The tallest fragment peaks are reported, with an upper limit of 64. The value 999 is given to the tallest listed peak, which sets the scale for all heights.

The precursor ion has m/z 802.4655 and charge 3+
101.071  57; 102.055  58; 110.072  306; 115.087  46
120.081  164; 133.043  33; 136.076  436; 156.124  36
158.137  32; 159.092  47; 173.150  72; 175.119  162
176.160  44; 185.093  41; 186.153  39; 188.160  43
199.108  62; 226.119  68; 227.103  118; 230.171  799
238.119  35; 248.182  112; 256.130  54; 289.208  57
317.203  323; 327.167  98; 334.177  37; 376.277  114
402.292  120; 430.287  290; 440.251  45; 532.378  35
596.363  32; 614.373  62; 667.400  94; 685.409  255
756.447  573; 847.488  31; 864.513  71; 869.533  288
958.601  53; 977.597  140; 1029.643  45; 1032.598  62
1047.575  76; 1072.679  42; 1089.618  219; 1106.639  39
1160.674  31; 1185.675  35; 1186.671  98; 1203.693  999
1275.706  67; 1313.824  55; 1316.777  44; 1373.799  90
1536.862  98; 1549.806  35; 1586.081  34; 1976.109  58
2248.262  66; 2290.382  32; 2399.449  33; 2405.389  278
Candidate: (tmt)-SLPSAALYGIPEISSTGK(tmt)R
Estimated probability: 0.99
Next best: n/a
Calculated monoisotopic mass: 2404.3732 Da
Precursor mass error: +0.6 ppm
Explained intensity: 78%
Bond coverage: 14 of 18
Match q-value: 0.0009
Measured neutral mass: 2404.375 Da
Fragment matches:
y9	1203.693
whole tag	230.171
b6	756.447
immonium Y	136.076
b1	317.203
b2	430.287
b7	869.533
parent	2405.389
b5	685.409
b9	1089.618
y1	175.119
y7	977.597
a2	402.292
int(PE)	227.103
y12	1536.862
y9-NH3	1186.671
int(PSAA)	327.167
b5-H2O	667.400
y11	1373.799
y6	864.513
b8	1032.598
b4	614.373
int(PE-CO)	199.108
y17	1976.109
immonium E	102.055
a1	289.208
int(PSA)	256.130
int(PSAAL)	440.251
y10	1316.777
int(PS)	185.093
y8	1106.639
int(LYG)	334.177
y9-H2O	1185.675
y2	532.378
int(PSA-H2O)	238.119
b4-H2O	596.363
y6-NH3	847.488

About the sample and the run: Taxon: Homo sapiens. Conditions of this sample: strain: iPSC line with NKX2-1 GFP and SFTPC tdTomato reporters; material: iPSC-derived alveolar epithelial type 2 cells; genotype: doxycycline-inducible KRAS G12D in AAVS1; extract: whole proteome; tmt mix: doxycycline vs vehicle. The protease here was trypsin. The mass spectrometer used for acquisition was Q Exactive HF-X. These are deconvoluted peaks, so an ion of higher charge, the precursor included, can appear at its 1+ m/z.